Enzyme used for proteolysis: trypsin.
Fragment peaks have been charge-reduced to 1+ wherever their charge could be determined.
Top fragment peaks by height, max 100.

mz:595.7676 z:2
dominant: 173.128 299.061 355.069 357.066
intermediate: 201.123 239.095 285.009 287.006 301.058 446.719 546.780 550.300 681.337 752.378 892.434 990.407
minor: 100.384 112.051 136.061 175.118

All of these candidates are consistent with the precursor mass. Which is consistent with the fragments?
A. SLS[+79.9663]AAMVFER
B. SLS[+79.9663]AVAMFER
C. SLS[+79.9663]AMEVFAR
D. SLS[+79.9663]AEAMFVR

It's A: SLS[+79.9663]AAMVFER.

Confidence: 0.99
Labelled peaks: [(173.128, "a2"), (892.434, "y8-H3PO4"), (752.378, "y6"), (681.337, "y5"), (550.300, "y4"), (990.407, "y8"), (201.123, "b2"), (446.719, "y8-H3PO4²⁺"), (546.780, "prec-H3PO4²⁺"), (175.118, "y1")]